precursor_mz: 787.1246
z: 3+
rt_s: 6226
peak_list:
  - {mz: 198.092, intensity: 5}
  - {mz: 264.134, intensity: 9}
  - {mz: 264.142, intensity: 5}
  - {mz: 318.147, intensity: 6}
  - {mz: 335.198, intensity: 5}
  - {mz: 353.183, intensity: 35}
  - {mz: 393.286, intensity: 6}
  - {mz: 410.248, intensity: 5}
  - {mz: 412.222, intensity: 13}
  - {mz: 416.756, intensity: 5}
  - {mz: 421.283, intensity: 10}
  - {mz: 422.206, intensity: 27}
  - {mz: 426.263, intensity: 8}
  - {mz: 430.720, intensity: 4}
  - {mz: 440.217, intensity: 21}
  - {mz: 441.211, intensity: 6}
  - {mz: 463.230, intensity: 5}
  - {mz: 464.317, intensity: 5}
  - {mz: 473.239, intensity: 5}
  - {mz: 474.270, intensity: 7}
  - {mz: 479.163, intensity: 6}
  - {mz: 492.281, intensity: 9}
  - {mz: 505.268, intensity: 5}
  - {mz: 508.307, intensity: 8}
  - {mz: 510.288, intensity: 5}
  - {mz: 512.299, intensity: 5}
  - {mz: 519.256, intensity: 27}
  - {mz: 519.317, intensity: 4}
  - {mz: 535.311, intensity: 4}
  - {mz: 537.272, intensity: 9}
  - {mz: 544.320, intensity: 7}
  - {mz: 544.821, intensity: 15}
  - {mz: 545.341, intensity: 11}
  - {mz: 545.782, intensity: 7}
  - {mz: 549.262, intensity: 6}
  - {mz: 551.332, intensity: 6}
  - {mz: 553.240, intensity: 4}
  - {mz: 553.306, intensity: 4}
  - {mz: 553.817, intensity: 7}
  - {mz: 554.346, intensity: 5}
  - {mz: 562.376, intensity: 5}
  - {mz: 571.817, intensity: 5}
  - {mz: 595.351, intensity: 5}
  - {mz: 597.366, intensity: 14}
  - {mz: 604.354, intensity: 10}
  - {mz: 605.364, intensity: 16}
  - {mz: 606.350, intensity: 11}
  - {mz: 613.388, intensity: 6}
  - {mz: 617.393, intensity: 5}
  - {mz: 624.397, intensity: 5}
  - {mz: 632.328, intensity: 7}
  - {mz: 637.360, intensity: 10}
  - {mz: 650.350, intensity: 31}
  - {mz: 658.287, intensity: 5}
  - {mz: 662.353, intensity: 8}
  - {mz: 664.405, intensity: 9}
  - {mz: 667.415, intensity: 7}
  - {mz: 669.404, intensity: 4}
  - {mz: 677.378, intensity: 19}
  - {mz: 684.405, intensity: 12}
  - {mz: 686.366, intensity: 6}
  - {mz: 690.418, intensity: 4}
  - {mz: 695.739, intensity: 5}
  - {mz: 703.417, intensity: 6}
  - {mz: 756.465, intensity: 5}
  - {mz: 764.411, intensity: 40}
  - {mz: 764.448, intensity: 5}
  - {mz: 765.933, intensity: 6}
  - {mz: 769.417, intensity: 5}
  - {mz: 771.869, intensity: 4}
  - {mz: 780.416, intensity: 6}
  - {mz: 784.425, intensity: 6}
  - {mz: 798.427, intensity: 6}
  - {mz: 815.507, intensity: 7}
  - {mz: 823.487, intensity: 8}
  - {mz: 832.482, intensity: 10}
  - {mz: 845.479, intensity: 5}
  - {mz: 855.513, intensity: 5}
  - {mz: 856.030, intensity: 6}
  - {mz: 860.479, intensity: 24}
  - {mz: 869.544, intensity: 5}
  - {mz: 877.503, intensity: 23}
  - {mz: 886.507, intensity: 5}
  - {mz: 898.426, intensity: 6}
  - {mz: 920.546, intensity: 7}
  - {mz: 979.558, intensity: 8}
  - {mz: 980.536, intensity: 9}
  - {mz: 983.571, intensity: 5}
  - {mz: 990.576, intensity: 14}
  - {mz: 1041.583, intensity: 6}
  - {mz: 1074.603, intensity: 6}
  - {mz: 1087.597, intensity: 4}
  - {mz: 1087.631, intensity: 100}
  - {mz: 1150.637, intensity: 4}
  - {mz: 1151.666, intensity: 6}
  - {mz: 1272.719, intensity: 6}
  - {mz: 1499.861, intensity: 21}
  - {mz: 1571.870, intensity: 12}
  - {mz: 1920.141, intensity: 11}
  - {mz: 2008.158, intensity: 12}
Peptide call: [-17.0265]-QLQSPLPLPTTLPLLSASIASTK, probability 0.99
Mods: cyclisation to pyroglutamate on the N-terminus
Elemental formula: C108H183N25O33
Calculated monoisotopic mass: 2358.3410 Da
Error: +4.6 ppm
Explained intensity: 50%
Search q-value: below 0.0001
Protein match: DmX-like protein 2 (DMXL2, Q8TDJ6)
Residues: 2194-2216
Protein's organism: Homo sapiens
Measured neutral mass: 2358.352 Da
Order taken from the database: Q1-Q3, P7-L8, P9-L12, I19-A20, S21-K23
Fragment ions:
y3	335.198
y5	519.317
y6	606.350
y7	677.378
y8	764.411
y9	877.503
y10	990.576
y11	1087.631
y11²⁺	544.320
y15	1499.861
y17²⁺	855.513
y19	1920.141
b3	353.183
b4	440.217
b5	537.272
b6	650.350
b8	860.479
b12	1272.719
y11-H2O²⁺	535.311
b4-H2O	422.206
b5-H2O	519.256
b6-H2O	632.328
b20-NH3	2008.158
a4	412.222
int. PLPL	421.283
int. PLPTT	510.288

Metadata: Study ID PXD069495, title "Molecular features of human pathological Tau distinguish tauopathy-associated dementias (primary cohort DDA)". The biological material was derived from Homo sapiens. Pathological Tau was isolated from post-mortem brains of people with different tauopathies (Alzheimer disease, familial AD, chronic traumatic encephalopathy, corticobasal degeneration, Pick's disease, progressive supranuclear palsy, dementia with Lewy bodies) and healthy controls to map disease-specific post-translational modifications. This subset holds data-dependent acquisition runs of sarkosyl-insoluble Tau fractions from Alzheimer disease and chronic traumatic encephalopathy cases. Sample details: material: cerebral cortex; clinical group: chronic traumatic encephalopathy; extract: sarkosyl-insoluble fraction. Protease for the digest: trypsin. The mass spectrometer was timsTOF Pro.